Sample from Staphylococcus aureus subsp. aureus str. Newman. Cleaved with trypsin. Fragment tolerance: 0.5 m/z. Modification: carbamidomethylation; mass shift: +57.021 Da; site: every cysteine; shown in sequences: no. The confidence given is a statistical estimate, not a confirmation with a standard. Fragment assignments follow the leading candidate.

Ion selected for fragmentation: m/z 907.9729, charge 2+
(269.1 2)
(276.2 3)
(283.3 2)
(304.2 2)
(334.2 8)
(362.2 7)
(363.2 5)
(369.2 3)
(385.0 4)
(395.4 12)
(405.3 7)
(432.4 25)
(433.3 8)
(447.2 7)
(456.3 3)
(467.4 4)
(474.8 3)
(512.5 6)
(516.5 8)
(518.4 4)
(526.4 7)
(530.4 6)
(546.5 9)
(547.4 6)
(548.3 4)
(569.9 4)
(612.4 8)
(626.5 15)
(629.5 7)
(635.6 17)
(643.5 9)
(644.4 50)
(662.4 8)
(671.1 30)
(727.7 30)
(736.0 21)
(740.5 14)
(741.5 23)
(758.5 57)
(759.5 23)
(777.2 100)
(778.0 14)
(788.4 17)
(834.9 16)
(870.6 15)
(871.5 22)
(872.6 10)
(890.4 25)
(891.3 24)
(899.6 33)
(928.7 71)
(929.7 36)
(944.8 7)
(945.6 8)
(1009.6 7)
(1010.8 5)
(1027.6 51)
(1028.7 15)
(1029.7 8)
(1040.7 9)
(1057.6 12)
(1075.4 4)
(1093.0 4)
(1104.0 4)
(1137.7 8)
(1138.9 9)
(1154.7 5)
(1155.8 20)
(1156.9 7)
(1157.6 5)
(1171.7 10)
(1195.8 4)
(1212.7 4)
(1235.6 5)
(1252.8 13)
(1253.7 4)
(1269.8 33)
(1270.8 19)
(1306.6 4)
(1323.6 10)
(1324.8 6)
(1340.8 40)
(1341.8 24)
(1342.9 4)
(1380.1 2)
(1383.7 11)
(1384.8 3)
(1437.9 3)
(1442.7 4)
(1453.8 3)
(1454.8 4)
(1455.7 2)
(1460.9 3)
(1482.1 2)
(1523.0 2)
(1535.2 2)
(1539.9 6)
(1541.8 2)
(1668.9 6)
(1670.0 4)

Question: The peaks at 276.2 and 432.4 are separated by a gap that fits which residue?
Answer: The gap is 156.2, which matches arginine (R), residue mass 156.1.

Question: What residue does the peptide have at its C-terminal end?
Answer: K = lysine.

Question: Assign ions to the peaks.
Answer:
276.2,y(2)
432.4,y(3)
547.4,y(4)
644.4,y(5)
758.5,y(6)
871.5,y(7)
928.7,y(8)
1027.6,y(9)
1155.8,y(10)
1269.8,y(11)
635.6,y(11)²⁺
1340.8,y(12)
671.1,y(12)²⁺
1453.8,y(13)
727.7,y(13)²⁺
777.2,y(14)²⁺
362.2,b(3)
546.5,b(5)
788.4,b(7)
1057.6,b(10)
1171.7,b(11)
1383.7,b(13)
1539.9,b(14)
1668.9,b(15)
530.4,y(4)-NH3
740.5,y(6)-H2O
741.5,y(6)-NH3
1009.6,y(9)-H2O
1137.7,y(10)-H2O
1252.8,y(11)-NH3
643.5,b(6)-NH3
870.6,b(8)-NH3
1040.7,b(10)-NH3
1154.7,b(11)-NH3
334.2,a(3)
518.4,a(5)
626.5,y(5)-H2O or y(11)-H2O²⁺
834.9,b(15)²⁺ or y(15)²⁺
433.3,y(3) M+1
759.5,y(6) M+1
872.6,y(7) M+1
929.7,y(8) M+1
1010.8,y(9)-H2O M+1
1028.7,y(9) M+1
1156.9,y(10) M+1
1253.7,y(11)-NH3 M+1
1270.8,y(11) M+1
1341.8,y(12) M+1
1384.8,b(13) M+1
1670.0,b(15) M+1

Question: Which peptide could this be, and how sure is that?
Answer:
#1 FDVIANQVGINPDREK, very strong

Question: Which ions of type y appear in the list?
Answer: y2, y3, y4, y5, y6, y7, y8, y9, y10, y11, y12, y13 and y14.

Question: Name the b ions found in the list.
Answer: b3, b5, b7, b10, b11, b13, b14 and b15.

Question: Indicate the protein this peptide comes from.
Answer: Amino acid ABC transporter, amino acid-binding protein (NWMN_2313, A0A0H3KAB2), residues 93 to 108.

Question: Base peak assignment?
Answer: m/z 777.2 is assigned as y(14)²⁺, that is, the last 14 residues (VIANQVGINPDREK), charge 2+.